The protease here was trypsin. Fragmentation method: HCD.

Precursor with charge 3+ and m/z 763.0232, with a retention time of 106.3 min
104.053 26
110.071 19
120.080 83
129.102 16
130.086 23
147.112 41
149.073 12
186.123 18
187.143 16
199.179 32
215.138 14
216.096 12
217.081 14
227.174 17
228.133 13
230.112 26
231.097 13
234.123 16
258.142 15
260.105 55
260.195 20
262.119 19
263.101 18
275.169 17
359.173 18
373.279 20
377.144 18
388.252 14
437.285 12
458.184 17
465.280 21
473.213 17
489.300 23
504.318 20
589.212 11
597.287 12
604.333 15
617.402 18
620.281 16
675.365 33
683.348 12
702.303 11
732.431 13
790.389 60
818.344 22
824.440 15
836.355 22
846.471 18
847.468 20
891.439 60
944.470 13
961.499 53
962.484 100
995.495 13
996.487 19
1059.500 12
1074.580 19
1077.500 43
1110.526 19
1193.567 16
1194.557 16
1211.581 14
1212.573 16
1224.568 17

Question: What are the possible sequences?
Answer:
1. MQVNFDTLNFDATDADTLQK (confidence 99%)

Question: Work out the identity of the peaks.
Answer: 120.080 -> F immonium; 790.389 -> y(7); 891.439 -> y(8); 260.105 -> b(2); 1077.500 -> y(10); 147.112 -> y(1); 675.365 -> y(6); 104.053 -> M immonium; 489.300 -> y(4); 130.086 -> y(1)-17; 836.355 -> b(7); 818.344 -> b(7)-18; 262.119 -> internal NF; 263.101 -> internal FD; 359.173 -> b(3); 377.144 -> internal NFD; 473.213 -> b(4); 1224.568 -> y(11); 275.169 -> y(2); 234.123 -> internal NF-28; 187.143 -> internal TL-28; 129.102 -> y(1)-18; 620.281 -> b(5); 604.333 -> y(5); 258.142 -> y(2)-17; 217.081 -> internal DT; 215.138 -> internal TL; 388.252 -> y(3); 228.133 -> internal QV; 944.470 -> y(9)-18

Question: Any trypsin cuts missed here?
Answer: No, none.

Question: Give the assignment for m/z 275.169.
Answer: m/z 275.169 is y(2): the last 2 residues (QK), charge 1+.